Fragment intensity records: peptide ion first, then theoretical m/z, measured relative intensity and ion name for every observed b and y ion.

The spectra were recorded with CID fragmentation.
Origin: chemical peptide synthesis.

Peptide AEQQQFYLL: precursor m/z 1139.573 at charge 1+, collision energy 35
329.146 <1%> b3 / 408.249 <1%> y3 / 457.204 <1%> b4
555.318 <1%> y4 / 585.263 <5%> b5 / 683.376 <3%> y5
732.331 <16%> b6 / 811.435 <2%> y6 / 895.394 <43%> b7
939.493 <3%> y7 / 1008.479 <100%> b8 / 1068.536 <1%> y8

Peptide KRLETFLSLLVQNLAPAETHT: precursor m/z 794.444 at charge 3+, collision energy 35
244.111 <1%> y4++ / 257.124 <1%> y2 / 264.169 <1%> b4++
285.203 <1%> b2 / 328.156 <1%> y6++ / 358.172 <2%> y3
363.674 <1%> y7++ / 388.227 <1%> b6++ / 398.287 <1%> b3
420.217 <1%> y8++ / 444.769 <1%> b7++ / 477.238 <1%> y9++
487.215 <1%> y4 / 488.285 <1%> b8++ / 527.330 <1%> b4
541.267 <2%> y10++ / 544.827 <3%> b9++ / 558.252 <1%> y5
590.801 <1%> y11++ / 601.369 <6%> b10++ / 628.378 <1%> b5
647.344 <1%> y12++ / 650.903 <12%> b11++ / 655.305 <49%> y6
703.886 <1%> y13++ / 714.932 <20%> b12++ / 726.342 <37%> y7
747.402 <1%> y14++ / 771.954 <17%> b13++ / 775.446 <2%> b6
828.496 <67%> b14++ / 839.426 <10%> y8 / 864.014 <100%> b15++
877.478 <1%> y16++ / 888.530 <3%> b7 / 912.541 <2%> b16++
948.059 <3%> b17++ / 953.469 <14%> y9 / 975.562 <1%> b8
992.523 <1%> y18++ / 1012.581 <11%> b18++ / 1063.104 <5%> b19++
1081.527 <8%> y10 / 1088.646 <2%> b9 / 1127.115 <1%> y20++
1131.634 <1%> b20++ / 1180.596 <5%> y11 / 1201.730 <3%> b10
1293.680 <1%> y12 / 1300.799 <3%> b11 / 1406.764 <1%> y13
1428.857 <1%> b12 / 1493.796 <1%> y14 / 1542.900 <1%> b13
1655.984 <1%> b14 / 1727.021 <1%> b15

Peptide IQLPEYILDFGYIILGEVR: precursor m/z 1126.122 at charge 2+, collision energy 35
355.234 <5%> b3 / 403.230 <11%> y3 / 452.287 <6%> b4
460.251 <52%> y4 / 510.298 <6%> y9++ / 573.336 <68%> y5
581.329 <16%> b5 / 641.346 <13%> y11++ / 686.420 <59%> y6
744.393 <22%> b6 / 754.430 <23%> y13++ / 799.504 <100%> y7
857.477 <79%> b7 / 900.483 <21%> y15++ / 949.009 <71%> y16++
962.567 <41%> y8 / 970.561 <43%> b8 / 1005.551 <94%> y17++
1019.588 <80%> y9 / 1069.580 <19%> y18++ / 1085.588 <28%> b9
1166.657 <37%> y10 / 1232.656 <31%> b10 / 1281.684 <41%> y11
1289.678 <11%> b11 / 1394.768 <49%> y12 / 1507.852 <17%> y13
1565.825 <14%> b13 / 1670.915 <12%> y14 / 1678.909 <6%> b14
1791.993 <8%> b15 / 1799.958 <1%> y15 / 1849.015 <5%> b16
1897.011 <25%> y16 / 1978.057 <2%> b17

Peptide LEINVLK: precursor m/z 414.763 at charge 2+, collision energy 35
147.113 <2%> y1 / 243.134 <44%> b2 / 260.197 <3%> y2
293.700 <1%> y5++ / 356.218 <2%> b3 / 358.221 <1%> y6++
359.265 <1%> y3 / 470.261 <1%> b4 / 473.308 <9%> y4
569.329 <3%> b5 / 586.392 <100%> y5 / 682.413 <3%> b6
715.435 <13%> y6

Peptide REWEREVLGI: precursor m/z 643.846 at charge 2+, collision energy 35
189.123 <5%> y2 / 286.151 <14%> b2 / 302.207 <3%> y3
379.191 <19%> b5++ / 401.276 <7%> y4 / 408.235 <2%> y7++
443.712 <54%> b6++ / 472.230 <10%> b3 / 493.246 <23%> b7++
501.274 <1%> y8++ / 530.318 <17%> y5 / 549.788 <38%> b8++
565.796 <4%> y9++ / 578.299 <100%> b9++ / 601.273 <54%> b4
686.420 <58%> y6 / 757.374 <3%> b5 / 815.462 <9%> y7
886.417 <1%> b6 / 985.485 <2%> b7 / 1001.541 <36%> y8
1098.569 <1%> b8 / 1130.584 <19%> y9 / 1155.591 <1%> b9

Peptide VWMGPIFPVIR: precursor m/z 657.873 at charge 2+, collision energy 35
286.155 <54%> b2 / 288.203 <3%> y2 / 316.200 <1%> y5++
387.271 <1%> y3 / 417.195 <14%> b3 / 421.268 <6%> y7++
449.779 <2%> y8++ / 474.217 <32%> b4 / 484.324 <24%> y4
515.299 <28%> y9++ / 571.270 <1%> b5 / 608.339 <14%> y10++
631.393 <17%> y5 / 684.354 <9%> b6 / 744.477 <2%> y6
831.422 <17%> b7 / 841.529 <71%> y7 / 898.551 <86%> y8
928.475 <1%> b8 / 1027.543 <2%> b9 / 1029.591 <100%> y9
1140.627 <4%> b10 / 1215.671 <1%> y10

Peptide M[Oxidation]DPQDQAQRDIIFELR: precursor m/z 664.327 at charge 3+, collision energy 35
209.126 <1%> y3++ / 263.070 <7%> b2 / 282.661 <1%> y4++
288.203 <5%> y2 / 339.203 <1%> y5++ / 360.122 <1%> b3
417.246 <2%> y3 / 453.258 <1%> y7++ / 488.181 <1%> b4
531.309 <4%> y8++ / 543.735 <2%> b9++ / 564.314 <13%> y4
595.338 <3%> y9++ / 601.249 <9%> b10++ / 603.208 <6%> b5
630.857 <6%> y10++ / 657.791 <7%> b11++ / 677.398 <20%> y5
694.886 <20%> y11++ / 714.333 <10%> b12++ / 731.266 <2%> b6
752.399 <8%> y12++ / 787.867 <3%> b13++ / 790.482 <2%> y6
802.304 <1%> b7 / 816.429 <2%> y13++ / 852.388 <4%> b14++
864.955 <100%> y14++ / 905.509 <1%> y7 / 908.930 <1%> b15++
922.469 <6%> y15++ / 930.362 <1%> b8 / 1061.610 <1%> y8
1086.463 <1%> b9 / 1201.490 <1%> b10 / 1314.574 <1%> b11
1427.658 <1%> b12

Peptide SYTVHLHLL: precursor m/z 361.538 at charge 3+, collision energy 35
132.102 <4%> y1 / 245.186 <2%> y2 / 248.168 <1%> y4++
251.103 <10%> b2 / 294.642 <1%> b5++ / 316.698 <5%> y5++
351.184 <2%> b6++ / 352.150 <10%> b3 / 366.232 <1%> y6++
382.245 <1%> y3 / 416.756 <100%> y7++ / 419.714 <4%> b7++
451.219 <1%> b4 / 476.256 <10%> b8++ / 495.329 <2%> y4
498.287 <19%> y8++ / 588.278 <1%> b5 / 632.388 <2%> y5
701.362 <1%> b6 / 731.456 <1%> y6 / 832.504 <1%> y7
838.421 <1%> b7

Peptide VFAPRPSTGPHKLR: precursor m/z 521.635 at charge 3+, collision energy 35
175.119 <5%> y1 / 247.144 <13%> b2 / 277.182 <1%> y4++
286.171 <1%> b5++ / 288.203 <2%> y2 / 318.181 <3%> b3
325.708 <3%> y5++ / 354.219 <2%> y6++ / 378.214 <1%> b7++
404.743 <1%> y7++ / 415.234 <1%> b4 / 416.298 <9%> y3
448.259 <1%> y8++ / 457.248 <2%> b9++ / 496.785 <3%> y9++
505.775 <2%> b10++ / 553.357 <3%> y4 / 571.335 <1%> b5
574.304 <2%> b11++ / 574.836 <3%> y10++ / 623.362 <47%> y11++
638.352 <3%> b12++ / 650.410 <14%> y5 / 658.881 <100%> y12++
668.388 <1%> b6 / 694.893 <4%> b13++ / 707.431 <1%> y6
732.415 <71%> y13++ / 755.420 <1%> b7 / 808.479 <1%> y7
856.468 <1%> b8 / 895.511 <1%> y8 / 913.489 <3%> b9
992.564 <2%> y9 / 1010.542 <1%> b10 / 1147.601 <1%> b11
1148.665 <1%> y10

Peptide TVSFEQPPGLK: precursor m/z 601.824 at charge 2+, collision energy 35
201.123 <12%> b2 / 256.166 <1%> y5++ / 260.197 <1%> y2
288.155 <4%> b3 / 317.218 <1%> y3 / 320.195 <1%> y6++
384.716 <2%> y7++ / 414.271 <4%> y4 / 435.224 <2%> b4
458.250 <1%> y8++ / 501.766 <46%> y9++ / 511.324 <64%> y5
551.301 <2%> y10++ / 564.266 <7%> b5 / 639.382 <21%> y6
692.325 <23%> b6 / 768.425 <24%> y7 / 789.378 <2%> b7
886.430 <1%> b8 / 915.493 <15%> y8 / 943.452 <1%> b9
1002.525 <100%> y9 / 1056.536 <4%> b10 / 1101.594 <1%> y10